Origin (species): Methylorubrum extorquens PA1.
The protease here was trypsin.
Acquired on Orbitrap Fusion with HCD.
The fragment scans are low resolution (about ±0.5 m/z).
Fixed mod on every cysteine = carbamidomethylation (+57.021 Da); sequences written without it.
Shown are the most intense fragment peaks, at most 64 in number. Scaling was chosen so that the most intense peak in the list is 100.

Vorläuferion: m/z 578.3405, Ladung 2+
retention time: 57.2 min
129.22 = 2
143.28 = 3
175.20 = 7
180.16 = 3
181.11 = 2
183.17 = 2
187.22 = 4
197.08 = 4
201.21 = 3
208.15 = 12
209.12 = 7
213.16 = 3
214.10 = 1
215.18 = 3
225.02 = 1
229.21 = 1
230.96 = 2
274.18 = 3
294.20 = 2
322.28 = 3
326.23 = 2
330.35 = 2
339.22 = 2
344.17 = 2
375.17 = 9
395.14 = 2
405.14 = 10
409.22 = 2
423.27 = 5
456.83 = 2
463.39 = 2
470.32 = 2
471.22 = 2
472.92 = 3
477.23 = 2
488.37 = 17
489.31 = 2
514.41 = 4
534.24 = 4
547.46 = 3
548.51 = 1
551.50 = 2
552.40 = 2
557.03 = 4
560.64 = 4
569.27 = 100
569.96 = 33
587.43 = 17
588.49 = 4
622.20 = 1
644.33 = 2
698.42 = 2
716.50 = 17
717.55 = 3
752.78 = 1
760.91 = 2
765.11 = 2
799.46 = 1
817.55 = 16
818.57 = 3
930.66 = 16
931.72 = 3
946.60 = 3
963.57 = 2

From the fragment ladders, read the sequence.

The precursor sits at m/z 578.3405 with charge 2+, so the neutral mass is 1154.666 Da.

y ladder as read from the C-terminus, with water plus a proton (19.018) as the base:
y1 175.20: +156.18 = R
y2 274.18: +98.98 = V
y3 375.17: +100.99 = T
y4 488.37: +113.20 = L/I
y5 587.43: +99.06 = V
y6 716.50: +129.07 = E
y7 817.55: +101.05 = T
y8 930.66: +113.11 = L/I
Subtract the last y ion from the whole peptide (MH+): 225.01 = a mass that would fit K/Q + P

Combined: (225.01 Da)LTEVLTVR. These steps give only the mass of each gap. I and L are not distinguished.

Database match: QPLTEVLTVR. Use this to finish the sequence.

225.01: QP, 225.111 by calculation
Whole peptide: calculated 1154.666 Da, measured 1154.666.

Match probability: 0.99
Peak labels: y1 = 175.20, b2-H2O = 208.15, y2 = 274.18, b3-NH3 = 322.28, b3 = 339.22, y3 = 375.17, b4-NH3 = 423.27, y4-H2O = 470.32, y4 = 488.37, y4 M+1 = 489.31, y9++ = 514.41, b5-NH3 = 552.40, y5 = 587.43, y5 M+1 = 588.49, y6 = 716.50, y6 M+1 = 717.55, y7 = 817.55, y7 M+1 = 818.57, y8 = 930.66, y8 M+1 = 931.72, b9-H2O = 963.57